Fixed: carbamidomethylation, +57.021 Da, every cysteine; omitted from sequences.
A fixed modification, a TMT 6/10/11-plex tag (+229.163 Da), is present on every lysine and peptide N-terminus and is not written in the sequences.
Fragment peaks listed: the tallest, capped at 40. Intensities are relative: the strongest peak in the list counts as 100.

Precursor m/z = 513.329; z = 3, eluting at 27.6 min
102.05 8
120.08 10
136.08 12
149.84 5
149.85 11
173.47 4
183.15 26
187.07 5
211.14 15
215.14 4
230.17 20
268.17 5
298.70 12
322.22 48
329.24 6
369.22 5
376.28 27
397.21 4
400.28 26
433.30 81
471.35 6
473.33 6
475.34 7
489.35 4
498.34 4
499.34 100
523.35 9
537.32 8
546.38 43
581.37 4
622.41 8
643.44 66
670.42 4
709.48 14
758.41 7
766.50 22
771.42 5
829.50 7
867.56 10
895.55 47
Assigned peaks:
  102.05 imm(E)
  183.15 internal PL-CO
  187.07 internal GE
  211.14 internal PL
  230.17 tag ion
  268.17 internal AVP
  322.22 y4^2
  329.24 b1
  376.28 y1
  397.21 internal PLGE
  400.28 b2
  433.30 y2
  471.35 a3
  499.34 b3
  546.38 y3
  643.44 y4
  709.48 b5
  766.50 b6
  829.50 y6
  895.55 b7
Putative IDs:
  VAVPLGEPLGK: very strong, 99%
Modified residues: only the fixed ones | Calculated mass: 1536.9645 Da | Matched intensity: 81% | From protein: Uncharacterized protein (CHLRE_09g386143v5, A8J1C9) | Precursor neutral mass: 1536.965 Da | Order not shown by the fragments: P4-L5

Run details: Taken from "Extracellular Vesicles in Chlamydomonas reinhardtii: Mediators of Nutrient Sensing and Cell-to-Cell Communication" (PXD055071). The sample was prepared from Chlamydomonas reinhardtii. The study examines extracellular vesicles released by the green microalga Chlamydomonas reinhardtii at different growth stages and under nitrogen depletion. EV proteomes were compared across logarithmic growth, nitrogen depletion and plateau (stationary) stage cultures, each in triplicate. The sample: material: extracellular vesicles from culture medium. The protease used was trypsin. The measurements used Orbitrap Fusion as the mass spectrometer and HCD for fragmentation.